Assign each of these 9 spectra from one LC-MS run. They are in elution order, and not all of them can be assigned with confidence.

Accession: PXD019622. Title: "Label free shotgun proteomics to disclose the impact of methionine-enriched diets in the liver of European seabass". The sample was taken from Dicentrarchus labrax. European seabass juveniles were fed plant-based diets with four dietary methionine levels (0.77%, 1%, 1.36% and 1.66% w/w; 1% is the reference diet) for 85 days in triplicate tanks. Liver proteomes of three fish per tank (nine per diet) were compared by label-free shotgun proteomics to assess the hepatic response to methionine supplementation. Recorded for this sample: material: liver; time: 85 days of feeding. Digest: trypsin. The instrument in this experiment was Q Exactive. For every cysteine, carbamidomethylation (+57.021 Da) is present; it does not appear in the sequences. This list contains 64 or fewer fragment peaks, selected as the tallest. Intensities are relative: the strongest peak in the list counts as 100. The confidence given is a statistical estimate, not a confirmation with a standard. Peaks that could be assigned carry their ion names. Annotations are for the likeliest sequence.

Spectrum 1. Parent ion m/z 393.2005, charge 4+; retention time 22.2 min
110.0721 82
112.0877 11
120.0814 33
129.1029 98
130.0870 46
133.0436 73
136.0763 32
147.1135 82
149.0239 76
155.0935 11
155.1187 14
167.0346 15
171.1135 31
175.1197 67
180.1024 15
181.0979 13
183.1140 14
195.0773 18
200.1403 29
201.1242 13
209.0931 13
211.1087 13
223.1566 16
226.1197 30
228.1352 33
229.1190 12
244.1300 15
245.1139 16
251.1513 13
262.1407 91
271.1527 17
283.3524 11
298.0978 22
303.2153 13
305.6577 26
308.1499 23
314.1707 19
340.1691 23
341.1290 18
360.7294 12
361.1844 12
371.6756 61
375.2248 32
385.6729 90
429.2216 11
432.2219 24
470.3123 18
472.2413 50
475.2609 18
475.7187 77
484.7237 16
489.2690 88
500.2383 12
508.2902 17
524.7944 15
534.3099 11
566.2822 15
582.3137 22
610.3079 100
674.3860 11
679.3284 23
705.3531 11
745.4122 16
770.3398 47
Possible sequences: no confident match
Measured neutral mass: 1568.773 Da

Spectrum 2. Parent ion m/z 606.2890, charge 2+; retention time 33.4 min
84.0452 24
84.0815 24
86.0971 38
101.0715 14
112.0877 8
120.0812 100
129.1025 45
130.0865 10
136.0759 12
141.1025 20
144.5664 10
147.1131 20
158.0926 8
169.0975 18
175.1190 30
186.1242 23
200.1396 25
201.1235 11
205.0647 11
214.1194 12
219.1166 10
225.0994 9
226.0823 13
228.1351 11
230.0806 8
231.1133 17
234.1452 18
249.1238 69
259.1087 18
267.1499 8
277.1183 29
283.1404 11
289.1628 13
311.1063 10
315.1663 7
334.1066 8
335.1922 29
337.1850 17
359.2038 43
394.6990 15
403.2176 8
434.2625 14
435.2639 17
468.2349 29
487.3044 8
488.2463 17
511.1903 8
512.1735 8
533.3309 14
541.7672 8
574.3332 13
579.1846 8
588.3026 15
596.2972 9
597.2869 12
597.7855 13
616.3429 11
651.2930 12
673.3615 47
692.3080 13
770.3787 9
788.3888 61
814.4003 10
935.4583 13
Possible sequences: no peptide assigned
Measured neutral mass: 1210.563 Da

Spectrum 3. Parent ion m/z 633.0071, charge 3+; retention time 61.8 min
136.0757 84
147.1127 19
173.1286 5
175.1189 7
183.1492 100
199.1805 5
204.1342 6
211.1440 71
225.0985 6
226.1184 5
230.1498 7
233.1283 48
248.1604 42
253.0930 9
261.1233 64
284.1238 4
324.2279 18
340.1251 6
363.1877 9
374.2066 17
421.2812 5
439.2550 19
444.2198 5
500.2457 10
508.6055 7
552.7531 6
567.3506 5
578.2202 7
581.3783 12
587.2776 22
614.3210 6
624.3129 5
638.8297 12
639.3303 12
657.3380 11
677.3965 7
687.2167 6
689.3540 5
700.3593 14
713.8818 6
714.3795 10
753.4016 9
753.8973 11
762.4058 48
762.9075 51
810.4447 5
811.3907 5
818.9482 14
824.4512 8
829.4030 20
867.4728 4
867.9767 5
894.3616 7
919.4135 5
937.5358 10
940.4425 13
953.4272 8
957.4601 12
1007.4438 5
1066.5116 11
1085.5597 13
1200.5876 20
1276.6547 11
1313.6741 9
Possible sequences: unidentified
Measured neutral mass: 1895.999 Da

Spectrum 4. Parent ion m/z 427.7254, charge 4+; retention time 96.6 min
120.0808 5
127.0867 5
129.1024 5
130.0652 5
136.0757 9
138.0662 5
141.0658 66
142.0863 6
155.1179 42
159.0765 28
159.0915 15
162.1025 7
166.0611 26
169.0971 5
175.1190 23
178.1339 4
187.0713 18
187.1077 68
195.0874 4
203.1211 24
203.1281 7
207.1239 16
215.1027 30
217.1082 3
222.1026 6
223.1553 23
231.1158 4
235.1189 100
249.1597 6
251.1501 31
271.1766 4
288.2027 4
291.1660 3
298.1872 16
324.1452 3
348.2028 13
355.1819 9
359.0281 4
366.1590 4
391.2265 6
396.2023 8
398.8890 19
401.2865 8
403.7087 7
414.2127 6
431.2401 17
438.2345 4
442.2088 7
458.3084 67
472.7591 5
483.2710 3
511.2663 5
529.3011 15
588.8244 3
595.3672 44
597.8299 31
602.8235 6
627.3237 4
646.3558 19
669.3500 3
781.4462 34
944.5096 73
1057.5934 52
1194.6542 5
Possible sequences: not identified
Measured neutral mass: 1706.872 Da

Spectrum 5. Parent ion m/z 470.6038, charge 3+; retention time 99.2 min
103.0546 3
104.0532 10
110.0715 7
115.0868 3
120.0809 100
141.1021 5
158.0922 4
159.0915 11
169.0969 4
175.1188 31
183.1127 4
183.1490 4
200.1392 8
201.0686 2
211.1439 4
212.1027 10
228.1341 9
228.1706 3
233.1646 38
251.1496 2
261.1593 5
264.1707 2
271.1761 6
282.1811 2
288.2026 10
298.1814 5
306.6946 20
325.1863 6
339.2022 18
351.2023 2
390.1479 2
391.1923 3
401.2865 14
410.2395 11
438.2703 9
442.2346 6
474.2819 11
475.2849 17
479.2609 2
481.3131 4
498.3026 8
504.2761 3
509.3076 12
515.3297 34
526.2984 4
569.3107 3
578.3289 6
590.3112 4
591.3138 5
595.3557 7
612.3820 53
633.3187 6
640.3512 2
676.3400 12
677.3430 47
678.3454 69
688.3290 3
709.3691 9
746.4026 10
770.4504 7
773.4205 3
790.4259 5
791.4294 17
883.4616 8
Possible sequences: no confident match
Measured neutral mass: 1408.790 Da
Several fragments fit a peptide of similar m/z: INLWHLEITDR, 3+, precursor 470.59. Ions: 175.12 -> y1 | 228.13 -> b2 | 391.19 -> y3 | 504.28 -> y4 | 633.32 -> y5 | 746.40 -> y6 | 883.46 -> y7

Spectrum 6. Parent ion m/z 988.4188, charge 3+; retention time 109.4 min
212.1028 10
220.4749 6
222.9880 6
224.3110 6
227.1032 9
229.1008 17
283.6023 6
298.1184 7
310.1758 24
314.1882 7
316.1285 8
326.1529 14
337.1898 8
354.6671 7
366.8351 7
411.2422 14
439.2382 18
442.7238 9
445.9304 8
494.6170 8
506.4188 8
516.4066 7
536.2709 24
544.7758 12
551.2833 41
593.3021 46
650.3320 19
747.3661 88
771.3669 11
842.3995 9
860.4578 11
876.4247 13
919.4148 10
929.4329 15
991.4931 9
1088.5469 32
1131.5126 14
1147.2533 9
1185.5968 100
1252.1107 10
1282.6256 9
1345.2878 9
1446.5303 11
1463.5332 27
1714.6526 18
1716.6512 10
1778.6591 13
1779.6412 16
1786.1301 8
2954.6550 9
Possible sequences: unidentified
Measured neutral mass: 2962.235 Da

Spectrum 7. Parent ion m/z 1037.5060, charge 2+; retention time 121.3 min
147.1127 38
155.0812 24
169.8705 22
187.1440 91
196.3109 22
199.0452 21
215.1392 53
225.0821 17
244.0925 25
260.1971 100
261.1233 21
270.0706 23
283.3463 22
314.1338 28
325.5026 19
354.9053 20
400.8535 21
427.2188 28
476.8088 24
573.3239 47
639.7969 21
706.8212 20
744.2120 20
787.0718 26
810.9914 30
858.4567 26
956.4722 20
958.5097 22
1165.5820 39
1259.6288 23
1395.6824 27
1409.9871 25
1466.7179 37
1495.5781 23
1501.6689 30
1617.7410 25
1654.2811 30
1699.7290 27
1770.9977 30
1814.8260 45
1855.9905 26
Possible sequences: unidentified
Measured neutral mass: 2072.997 Da

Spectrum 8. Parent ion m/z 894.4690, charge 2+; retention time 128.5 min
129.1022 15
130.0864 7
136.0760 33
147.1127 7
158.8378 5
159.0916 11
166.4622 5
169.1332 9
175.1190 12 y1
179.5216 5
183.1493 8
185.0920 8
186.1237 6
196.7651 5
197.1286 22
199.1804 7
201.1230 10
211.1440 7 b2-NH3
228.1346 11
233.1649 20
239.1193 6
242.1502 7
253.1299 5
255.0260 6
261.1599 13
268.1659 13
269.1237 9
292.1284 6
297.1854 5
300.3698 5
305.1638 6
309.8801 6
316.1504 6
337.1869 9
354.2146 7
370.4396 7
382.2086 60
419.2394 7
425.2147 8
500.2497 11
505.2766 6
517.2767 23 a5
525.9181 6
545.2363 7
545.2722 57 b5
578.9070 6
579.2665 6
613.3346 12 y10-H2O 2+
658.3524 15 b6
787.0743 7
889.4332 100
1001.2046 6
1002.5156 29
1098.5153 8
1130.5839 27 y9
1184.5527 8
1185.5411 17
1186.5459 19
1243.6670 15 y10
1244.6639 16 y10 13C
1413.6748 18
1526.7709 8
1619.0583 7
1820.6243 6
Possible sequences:
* KVMGELEVVLEDRDR	toss-up
Measured neutral mass: 1786.923 Da

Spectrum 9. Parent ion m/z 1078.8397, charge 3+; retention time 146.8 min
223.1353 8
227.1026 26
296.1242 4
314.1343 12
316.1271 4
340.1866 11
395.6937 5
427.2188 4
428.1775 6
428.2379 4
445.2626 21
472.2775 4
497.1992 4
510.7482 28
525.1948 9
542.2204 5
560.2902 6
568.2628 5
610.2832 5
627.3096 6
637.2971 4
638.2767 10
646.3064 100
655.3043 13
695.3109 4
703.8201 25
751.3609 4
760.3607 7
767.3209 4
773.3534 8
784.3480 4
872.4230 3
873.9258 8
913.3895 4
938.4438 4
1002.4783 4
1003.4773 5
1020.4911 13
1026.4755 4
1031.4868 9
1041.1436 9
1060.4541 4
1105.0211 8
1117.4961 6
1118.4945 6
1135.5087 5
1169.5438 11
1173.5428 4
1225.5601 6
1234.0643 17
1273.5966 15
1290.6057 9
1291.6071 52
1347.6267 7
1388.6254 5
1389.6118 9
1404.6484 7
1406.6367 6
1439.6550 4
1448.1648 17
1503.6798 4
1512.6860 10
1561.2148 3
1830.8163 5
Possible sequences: not identified
Measured neutral mass: 3233.497 Da